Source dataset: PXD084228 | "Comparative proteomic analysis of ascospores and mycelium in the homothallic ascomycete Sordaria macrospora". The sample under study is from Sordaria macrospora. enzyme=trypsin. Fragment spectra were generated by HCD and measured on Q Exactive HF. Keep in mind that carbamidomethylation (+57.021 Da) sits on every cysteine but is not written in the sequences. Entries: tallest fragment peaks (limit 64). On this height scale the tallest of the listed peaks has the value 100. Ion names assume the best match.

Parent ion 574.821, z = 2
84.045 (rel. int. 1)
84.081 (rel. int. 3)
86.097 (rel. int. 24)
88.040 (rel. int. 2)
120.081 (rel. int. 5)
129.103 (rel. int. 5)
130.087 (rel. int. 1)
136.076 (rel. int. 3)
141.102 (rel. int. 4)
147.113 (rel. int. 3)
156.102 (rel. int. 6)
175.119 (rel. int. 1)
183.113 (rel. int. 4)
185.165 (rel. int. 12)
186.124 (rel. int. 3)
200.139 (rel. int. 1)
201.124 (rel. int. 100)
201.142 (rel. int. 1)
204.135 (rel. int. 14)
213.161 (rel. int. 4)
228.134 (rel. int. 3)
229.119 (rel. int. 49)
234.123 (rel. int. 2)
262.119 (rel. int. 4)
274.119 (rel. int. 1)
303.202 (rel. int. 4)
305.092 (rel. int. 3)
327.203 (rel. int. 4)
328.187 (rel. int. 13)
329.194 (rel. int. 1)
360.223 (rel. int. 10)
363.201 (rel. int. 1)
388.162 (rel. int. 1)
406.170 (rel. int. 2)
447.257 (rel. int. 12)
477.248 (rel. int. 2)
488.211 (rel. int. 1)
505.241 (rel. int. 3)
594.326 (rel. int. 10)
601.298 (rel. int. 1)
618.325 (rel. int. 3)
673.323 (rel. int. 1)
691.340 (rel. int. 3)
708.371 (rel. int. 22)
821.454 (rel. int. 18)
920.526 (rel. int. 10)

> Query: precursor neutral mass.
1147.627 Da [(m/z − 1.00728) × 2].

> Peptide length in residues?
Length: 11 residues.

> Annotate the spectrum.
147.113 → y1+ +K
204.135 → y2+ +G
303.202 → y3+ +V
360.223 → y4+ +G
447.257 → y5+ +S
594.326 → y6+ +F
708.371 → y7+ +N
821.454 → y8+ +L
920.526 → y9+ +V
229.119 → b2+ +DI
328.187 → b3+ +V
129.103 → y1-H2O+
130.087 → y1-NH3+
186.124 → y2-H2O+
691.340 → y7-NH3+
88.040 → a1+
201.124 → a2+
185.165 → int IV-CO
200.139 → int LN-CO
213.161 → int IV
228.134 → int LN
234.123 → int NF-CO
262.119 → int NF
327.203 → int VLN
406.170 → int NFSG
84.081 → immonium K-NH3
86.097 → immonium L/I
120.081 → immonium F

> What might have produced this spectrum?
1) DIVLNFSGVGK	99%

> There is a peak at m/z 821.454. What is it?
The signal at m/z 821.454 is annotated y8+: the last 8 residues (LNFSGVGK), charge 1+.

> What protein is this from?
ATP synthase subunit gamma (SMACR_04615, A0A8S9A2K9), residues 148 to 158.

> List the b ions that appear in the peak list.
b2 and b3.

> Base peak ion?
The m/z 201.124 peak is a2+, meaning the first 2 residues (DI), charge 1+, minus CO.